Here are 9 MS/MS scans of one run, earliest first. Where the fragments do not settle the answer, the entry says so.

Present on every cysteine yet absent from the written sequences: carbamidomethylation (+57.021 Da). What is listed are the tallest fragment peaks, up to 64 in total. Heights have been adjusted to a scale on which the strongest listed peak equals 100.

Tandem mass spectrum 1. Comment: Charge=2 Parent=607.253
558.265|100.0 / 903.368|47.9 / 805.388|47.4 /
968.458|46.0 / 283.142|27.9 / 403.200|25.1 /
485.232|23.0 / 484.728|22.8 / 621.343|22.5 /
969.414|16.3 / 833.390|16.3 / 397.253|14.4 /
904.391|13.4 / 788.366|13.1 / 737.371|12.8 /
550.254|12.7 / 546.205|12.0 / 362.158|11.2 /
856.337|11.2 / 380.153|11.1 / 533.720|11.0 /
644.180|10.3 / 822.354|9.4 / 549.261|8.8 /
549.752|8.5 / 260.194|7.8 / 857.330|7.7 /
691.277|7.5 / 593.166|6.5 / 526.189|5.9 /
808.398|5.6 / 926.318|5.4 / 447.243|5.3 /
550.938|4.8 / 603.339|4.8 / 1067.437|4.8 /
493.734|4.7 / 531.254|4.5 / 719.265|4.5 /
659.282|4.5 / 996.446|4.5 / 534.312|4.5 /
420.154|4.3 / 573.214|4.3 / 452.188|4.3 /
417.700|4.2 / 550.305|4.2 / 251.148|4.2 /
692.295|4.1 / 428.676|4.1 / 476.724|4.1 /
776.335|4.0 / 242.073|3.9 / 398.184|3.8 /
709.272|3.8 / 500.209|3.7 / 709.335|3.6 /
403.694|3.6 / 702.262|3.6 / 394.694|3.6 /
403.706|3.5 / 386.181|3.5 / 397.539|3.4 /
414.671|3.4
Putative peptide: FYS[Phospho]DSHHLK (98%)
Chemical formula: C52H73N14O18P | Bonds covered: 6 of 8 | Residues whose order the peaks leave open: S3-D4, L8-K9
Peaks accounted for: 558.265 is p-H3PO4++; 903.368 is y7; 805.388 is y7-H3PO4; 968.458 is y8-H3PO4; 283.142 is a2; 403.200 is y7-H3PO4++; 485.232 is y8-H3PO4++ isotope; 484.728 is y8-H3PO4++; 621.343 is y5; 969.414 is b8-H3PO4; 397.253 is y3; 362.158 is int SHH; 856.337 is b7-H3PO4; 380.153 is b3-H3PO4; 533.720 is y8++; 260.194 is y2; 593.166 is b4; 603.339 is y5-H2O; 534.312 is y4; 452.188 is y7++; 251.148 is int HL; 428.676 is b7-H3PO4++

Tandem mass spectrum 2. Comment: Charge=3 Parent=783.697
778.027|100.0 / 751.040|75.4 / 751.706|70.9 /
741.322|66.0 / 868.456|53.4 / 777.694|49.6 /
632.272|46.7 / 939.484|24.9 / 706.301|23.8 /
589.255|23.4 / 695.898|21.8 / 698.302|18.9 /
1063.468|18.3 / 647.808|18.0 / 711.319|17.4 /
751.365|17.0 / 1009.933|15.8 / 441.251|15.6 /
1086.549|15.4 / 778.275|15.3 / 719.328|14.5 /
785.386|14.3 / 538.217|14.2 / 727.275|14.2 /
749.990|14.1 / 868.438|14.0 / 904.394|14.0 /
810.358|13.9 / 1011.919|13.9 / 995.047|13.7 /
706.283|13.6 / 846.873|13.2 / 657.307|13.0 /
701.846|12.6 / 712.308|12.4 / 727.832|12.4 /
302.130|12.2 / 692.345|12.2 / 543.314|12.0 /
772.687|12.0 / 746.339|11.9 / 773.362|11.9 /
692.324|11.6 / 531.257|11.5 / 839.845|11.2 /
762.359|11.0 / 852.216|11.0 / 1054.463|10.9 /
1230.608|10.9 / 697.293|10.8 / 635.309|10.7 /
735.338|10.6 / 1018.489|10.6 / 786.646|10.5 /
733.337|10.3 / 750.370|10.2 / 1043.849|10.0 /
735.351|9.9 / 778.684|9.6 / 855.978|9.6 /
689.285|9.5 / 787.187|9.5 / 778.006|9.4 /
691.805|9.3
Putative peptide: KPNTVSTS[Phospho]HSGSFAPNNPDLAK (40%) / KPNTVSTSHS[Phospho]GSFAPNNPDLAK (25%) / KPNTVS[Phospho]TSHSGSFAPNNPDLAK (10%)
Peaks accounted for (best match): 778.027 is p-NH3+++; 751.040 is p-H3PO4+++; 741.322 is b14++; 868.456 is y8; 777.694 is p-H2O+++; 632.272 is b12++; 939.484 is y9; 1009.933 is b19++; 441.251 is b4; 1086.549 is y10; 719.328 is y14-NH3++; 846.873 is b16++; 692.345 is b14-H3PO4++; 543.314 is y5; 762.359 is y15-H3PO4++; 1230.608 is y12; 697.293 is b13-NH3++

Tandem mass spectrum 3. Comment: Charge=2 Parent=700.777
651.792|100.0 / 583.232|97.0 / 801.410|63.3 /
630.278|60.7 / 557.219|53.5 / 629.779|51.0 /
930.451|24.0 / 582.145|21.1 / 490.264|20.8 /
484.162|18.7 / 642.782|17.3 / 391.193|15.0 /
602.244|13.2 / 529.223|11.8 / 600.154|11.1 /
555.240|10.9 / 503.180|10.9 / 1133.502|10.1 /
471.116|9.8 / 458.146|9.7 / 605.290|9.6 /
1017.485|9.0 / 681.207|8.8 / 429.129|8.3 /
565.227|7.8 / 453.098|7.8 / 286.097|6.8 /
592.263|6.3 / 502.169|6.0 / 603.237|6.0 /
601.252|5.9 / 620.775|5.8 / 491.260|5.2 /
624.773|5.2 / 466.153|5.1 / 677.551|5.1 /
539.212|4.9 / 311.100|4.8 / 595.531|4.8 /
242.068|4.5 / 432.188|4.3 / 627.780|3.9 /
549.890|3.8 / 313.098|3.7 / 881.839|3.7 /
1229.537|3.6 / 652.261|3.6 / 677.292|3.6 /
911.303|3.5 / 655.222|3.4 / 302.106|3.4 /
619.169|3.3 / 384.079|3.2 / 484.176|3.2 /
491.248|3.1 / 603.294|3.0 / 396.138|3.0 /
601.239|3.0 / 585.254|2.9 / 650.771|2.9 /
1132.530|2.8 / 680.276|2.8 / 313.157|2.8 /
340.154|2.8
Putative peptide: TS[Phospho]DSEVPDVESR (80%) / T[Phospho]SDSEVPDVESR (15%)
Peaks accounted for (best match): 651.792 is p-H3PO4++; 801.410 is y7; 930.451 is y8; 582.145 is b5-H2O; 490.264 is y4; 391.193 is y3; 600.154 is b5; 471.116 is b4; 605.290 is y5; 1017.485 is y9; 681.207 is b6-H2O; 453.098 is b4-H2O; 502.169 is b5-H3PO4; 601.252 is b6-H3PO4; 911.303 is b8; 384.079 is b3; 1132.530 is y10

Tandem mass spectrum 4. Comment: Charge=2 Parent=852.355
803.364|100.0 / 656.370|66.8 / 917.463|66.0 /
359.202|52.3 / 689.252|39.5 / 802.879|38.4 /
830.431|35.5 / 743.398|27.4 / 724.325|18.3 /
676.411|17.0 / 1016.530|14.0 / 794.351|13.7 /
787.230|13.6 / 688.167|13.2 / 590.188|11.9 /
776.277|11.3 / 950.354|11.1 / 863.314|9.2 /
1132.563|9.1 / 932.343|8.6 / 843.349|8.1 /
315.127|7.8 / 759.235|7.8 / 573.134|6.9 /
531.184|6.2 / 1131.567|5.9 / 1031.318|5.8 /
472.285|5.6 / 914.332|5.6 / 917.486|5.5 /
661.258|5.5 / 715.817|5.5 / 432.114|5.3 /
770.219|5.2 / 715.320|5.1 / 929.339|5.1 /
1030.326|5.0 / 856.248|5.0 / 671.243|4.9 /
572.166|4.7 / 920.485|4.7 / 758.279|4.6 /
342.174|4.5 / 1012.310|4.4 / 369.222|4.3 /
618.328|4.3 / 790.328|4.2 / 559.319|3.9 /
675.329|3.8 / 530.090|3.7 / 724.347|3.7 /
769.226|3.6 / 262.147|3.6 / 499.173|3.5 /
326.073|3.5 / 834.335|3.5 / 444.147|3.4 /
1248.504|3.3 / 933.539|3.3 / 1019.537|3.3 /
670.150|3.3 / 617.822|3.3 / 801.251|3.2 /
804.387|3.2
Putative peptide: SAS[Phospho]SCDVSSSPSLPSR (55%) / SASS[Phospho]CDVSSSPSLPSR (40%) / S[Phospho]ASSCDVSSSPSLPSR (5%)
Peaks accounted for (best match): 803.364 is p-H3PO4++; 656.370 is y6; 917.463 is y9; 359.202 is y3; 689.252 is b7-H3PO4; 830.431 is y8; 743.398 is y7; 724.325 is y14-H3PO4++; 1016.530 is y10; 787.230 is b7; 688.167 is b6; 590.188 is b6-H3PO4; 776.277 is b8-H3PO4; 950.354 is b10-H3PO4; 863.314 is b9-H3PO4; 843.349 is p-H2O++; 315.127 is b4-H3PO4; 759.235 is a7; 573.134 is b5; 1131.567 is y11; 472.285 is y4; 856.248 is b8-H2O; 342.174 is y3-NH3; 559.319 is y5; 530.090 is int S[Phospho]SCD; 769.226 is b7-H2O; 262.147 is y2; 326.073 is b3; 670.150 is b6-H2O

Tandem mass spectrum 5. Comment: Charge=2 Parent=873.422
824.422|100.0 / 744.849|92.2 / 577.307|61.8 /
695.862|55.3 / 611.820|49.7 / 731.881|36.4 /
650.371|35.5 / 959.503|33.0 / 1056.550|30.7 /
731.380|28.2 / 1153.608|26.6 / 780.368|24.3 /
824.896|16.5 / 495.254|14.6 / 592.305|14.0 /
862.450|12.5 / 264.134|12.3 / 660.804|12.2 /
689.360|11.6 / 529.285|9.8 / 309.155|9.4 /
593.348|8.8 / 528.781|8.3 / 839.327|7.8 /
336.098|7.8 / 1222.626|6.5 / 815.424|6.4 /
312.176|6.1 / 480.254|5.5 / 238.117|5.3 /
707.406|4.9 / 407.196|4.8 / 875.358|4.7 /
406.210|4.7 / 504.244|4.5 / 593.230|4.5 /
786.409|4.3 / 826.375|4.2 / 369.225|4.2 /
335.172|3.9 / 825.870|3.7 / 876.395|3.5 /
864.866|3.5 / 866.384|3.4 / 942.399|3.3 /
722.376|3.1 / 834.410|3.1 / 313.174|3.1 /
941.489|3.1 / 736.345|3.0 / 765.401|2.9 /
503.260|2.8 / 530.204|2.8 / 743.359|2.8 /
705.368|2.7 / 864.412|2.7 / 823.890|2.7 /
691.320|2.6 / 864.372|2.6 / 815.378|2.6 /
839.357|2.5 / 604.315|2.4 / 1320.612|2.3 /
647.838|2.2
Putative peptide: SVAPAS[Phospho]PPPPDGPLAHR (99%)
Chemical formula: C74H117N22O25P | Bonds covered: 11 of 16 | Residues whose order the peaks leave open: S1-V2, P4-A5, P13-A15, H16-R17
Peaks accounted for: 824.422 is p-H3PO4++; 744.849 is y14++; 577.307 is y11++; 695.862 is y14-H3PO4++; 611.820 is y12-H3PO4++; 731.881 is y15-H3PO4++ isotope; 650.371 is y6; 959.503 is y9; 1056.550 is y10; 731.380 is y15-H3PO4++; 1153.608 is y11; 780.368 is y15++; 495.254 is b6-H3PO4; 592.305 is b7-H3PO4; 862.450 is y8; 660.804 is y12++; 689.360 is b8-H3PO4; 529.285 is y10++ isotope; 593.348 is y5; 528.781 is y10++; 1222.626 is y12-H3PO4; 312.176 is y2; 480.254 is y9++; 504.244 is int PPPPD; 593.230 is b6; 786.409 is b9-H3PO4; 866.384 is b9-H2O; 941.489 is y9-H2O; 765.401 is y7; 864.412 is p-H2O++; 1320.612 is y12

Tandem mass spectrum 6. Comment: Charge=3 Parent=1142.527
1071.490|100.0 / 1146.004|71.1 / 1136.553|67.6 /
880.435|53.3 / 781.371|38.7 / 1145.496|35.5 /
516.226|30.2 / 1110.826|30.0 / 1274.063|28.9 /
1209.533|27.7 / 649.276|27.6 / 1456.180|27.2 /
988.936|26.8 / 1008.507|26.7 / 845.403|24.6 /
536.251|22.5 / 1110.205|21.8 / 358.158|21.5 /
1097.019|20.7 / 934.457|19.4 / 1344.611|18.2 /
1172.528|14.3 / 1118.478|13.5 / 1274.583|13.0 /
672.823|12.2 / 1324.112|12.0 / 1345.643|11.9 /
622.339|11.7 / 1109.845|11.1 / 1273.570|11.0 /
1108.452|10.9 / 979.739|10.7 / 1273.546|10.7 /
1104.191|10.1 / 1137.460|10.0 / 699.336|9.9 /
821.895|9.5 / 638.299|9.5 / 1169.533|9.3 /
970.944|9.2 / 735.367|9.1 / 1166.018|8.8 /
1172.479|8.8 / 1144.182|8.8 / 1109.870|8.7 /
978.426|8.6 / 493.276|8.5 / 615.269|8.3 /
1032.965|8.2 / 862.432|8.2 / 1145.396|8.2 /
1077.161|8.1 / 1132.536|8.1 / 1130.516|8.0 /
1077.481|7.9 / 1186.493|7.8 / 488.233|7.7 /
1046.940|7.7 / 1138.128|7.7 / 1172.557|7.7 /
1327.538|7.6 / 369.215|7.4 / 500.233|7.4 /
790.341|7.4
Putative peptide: VEEASPPAVQQPTDPAS[Phospho]PTVATTPEPVGSDAGDK (75%) / VEEASPPAVQQPTDPASPT[Phospho]VATTPEPVGSDAGDK (10%)
Peaks accounted for (best match): 1071.490 is y11; 1146.004 is y23++ isotope; 1136.553 is b11; 880.435 is b9; 781.371 is b8; 1145.496 is y23++; 516.226 is b5; 1209.533 is y24++; 649.276 is y7; 988.936 is y20++; 1008.507 is b10; 845.403 is y9; 536.251 is y11++; 1110.205 is p-H3PO4+++ isotope; 358.158 is b3; 1344.611 is y14; 1274.583 is y13 isotope; 672.823 is y14++; 1273.570 is y13; 1109.870 is p-H3PO4+++; 493.276 is int PPAVQ; 862.432 is b9-H2O; 488.233 is a5; 1172.557 is y12

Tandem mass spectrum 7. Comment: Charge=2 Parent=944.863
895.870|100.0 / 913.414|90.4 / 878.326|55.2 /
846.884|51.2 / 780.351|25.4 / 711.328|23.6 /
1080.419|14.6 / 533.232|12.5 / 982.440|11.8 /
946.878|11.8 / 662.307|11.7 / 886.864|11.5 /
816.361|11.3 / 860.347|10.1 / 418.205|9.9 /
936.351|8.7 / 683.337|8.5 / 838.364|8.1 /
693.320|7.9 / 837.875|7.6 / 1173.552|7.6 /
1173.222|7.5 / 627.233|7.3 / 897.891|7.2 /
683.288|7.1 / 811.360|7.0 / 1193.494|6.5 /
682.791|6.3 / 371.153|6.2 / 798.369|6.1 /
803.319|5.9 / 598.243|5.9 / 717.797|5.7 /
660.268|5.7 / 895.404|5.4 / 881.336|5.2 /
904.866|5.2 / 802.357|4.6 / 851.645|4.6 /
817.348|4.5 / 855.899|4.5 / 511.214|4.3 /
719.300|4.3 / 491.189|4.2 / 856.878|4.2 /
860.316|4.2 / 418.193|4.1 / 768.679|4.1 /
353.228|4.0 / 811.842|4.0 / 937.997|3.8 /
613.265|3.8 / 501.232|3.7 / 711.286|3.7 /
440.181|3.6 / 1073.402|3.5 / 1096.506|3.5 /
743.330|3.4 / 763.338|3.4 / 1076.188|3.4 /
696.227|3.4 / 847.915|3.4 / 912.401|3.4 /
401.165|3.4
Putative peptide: APSDT[Phospho]GSLS[Phospho]PPWDQDR (45%) / APSDTGS[Phospho]LS[Phospho]PPWDQDR (35%) / APS[Phospho]DTGSLS[Phospho]PPWDQDR (15%)
Peaks accounted for (best match): 895.870 is p-H3PO4++; 913.414 is y7; 878.326 is b9-H3PO4; 711.328 is b8-H3PO4; 1080.419 is y8; 533.232 is y4; 982.440 is y8-H3PO4; 816.361 is y6; 860.347 is y15-H3PO4++; 418.205 is y3; 936.351 is p-NH3++; 1193.494 is y9; 371.153 is b4; 598.243 is b7-H3PO4; 660.268 is y11-H2O++; 895.404 is y7-H2O; 511.214 is b6-H3PO4; 719.300 is y5; 811.842 is y14-H3PO4++; 696.227 is b7

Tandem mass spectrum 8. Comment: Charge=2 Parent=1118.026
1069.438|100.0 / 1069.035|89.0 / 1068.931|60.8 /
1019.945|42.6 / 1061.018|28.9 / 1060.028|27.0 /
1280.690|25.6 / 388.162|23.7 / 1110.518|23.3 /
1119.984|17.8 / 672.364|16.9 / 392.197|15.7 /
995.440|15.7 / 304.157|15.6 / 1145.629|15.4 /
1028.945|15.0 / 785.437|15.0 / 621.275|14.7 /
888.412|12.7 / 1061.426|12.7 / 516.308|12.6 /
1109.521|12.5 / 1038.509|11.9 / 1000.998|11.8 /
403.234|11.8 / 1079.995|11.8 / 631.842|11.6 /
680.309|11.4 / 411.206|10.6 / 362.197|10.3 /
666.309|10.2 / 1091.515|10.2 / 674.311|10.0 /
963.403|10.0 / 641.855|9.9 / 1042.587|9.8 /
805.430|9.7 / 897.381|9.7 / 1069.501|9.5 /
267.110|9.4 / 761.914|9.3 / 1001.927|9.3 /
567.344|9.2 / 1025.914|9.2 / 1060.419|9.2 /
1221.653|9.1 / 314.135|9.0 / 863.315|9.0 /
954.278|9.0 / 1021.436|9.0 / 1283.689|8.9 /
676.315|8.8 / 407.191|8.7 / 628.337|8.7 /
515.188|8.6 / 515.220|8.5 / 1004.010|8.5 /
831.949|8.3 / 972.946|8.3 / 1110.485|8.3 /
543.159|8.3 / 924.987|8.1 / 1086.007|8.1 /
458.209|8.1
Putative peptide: CQVS[Phospho]ASELHTSGILGPETLR (65%) / CQVSAS[Phospho]ELHTSGILGPETLR (20%)
Peaks accounted for (best match): 1069.035 is p-H3PO4++; 1280.690 is y12; 388.162 is b3; 672.364 is y6; 785.437 is y7; 1109.521 is p-NH3++; 631.842 is y12-H2O++; 1042.587 is y10; 805.430 is y15++; 761.914 is y14++; 831.949 is y16-H2O++; 924.987 is y18-H3PO4++

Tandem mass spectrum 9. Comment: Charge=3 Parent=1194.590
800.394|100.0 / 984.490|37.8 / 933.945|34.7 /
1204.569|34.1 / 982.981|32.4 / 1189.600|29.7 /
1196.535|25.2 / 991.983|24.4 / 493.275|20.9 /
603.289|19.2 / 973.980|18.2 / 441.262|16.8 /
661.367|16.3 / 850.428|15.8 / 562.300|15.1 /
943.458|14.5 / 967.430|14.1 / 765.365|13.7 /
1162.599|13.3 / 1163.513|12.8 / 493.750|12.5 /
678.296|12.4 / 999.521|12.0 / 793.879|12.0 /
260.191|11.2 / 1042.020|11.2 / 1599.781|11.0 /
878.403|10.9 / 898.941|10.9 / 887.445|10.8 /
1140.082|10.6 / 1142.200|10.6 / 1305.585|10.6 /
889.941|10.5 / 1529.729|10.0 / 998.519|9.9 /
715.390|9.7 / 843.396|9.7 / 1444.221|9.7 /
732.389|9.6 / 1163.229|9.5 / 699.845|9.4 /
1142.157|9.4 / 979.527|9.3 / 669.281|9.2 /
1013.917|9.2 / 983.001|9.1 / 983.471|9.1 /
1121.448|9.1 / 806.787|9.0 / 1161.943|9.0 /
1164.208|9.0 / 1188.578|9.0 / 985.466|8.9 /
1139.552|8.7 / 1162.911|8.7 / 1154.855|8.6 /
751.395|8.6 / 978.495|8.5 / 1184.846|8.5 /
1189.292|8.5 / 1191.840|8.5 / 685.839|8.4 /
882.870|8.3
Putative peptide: VSGEEELHTGPPAPQGPLSVPQGLPTQSLAS[Phospho]PPAR (60%)
Peaks accounted for: 800.394 is y15++; 933.945 is b19-NH3++; 1204.569 is y11; 982.981 is b20-H2O++; 1189.600 is b24++; 991.983 is b20++; 493.275 is int PQGPL; 765.365 is b15++; 678.296 is y6; 793.879 is b16++; 1599.781 is y15; 878.403 is y8; 898.941 is b18++; 889.941 is b18-H2O++; 1529.729 is b15; 998.519 is y19++; 1444.221 is b29-NH3++; 983.471 is b20-NH3++; 1161.943 is p-H3PO4+++; 1188.578 is p-H2O+++; 751.395 is y15-H3PO4++

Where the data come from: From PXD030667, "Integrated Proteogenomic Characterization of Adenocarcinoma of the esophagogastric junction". The biological material was derived from Homo sapiens. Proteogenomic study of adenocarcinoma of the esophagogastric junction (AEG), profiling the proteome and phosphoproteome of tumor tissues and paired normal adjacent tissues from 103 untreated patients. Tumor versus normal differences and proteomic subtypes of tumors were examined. The proteins were cleaved with trypsin. MS instrument: autoflex.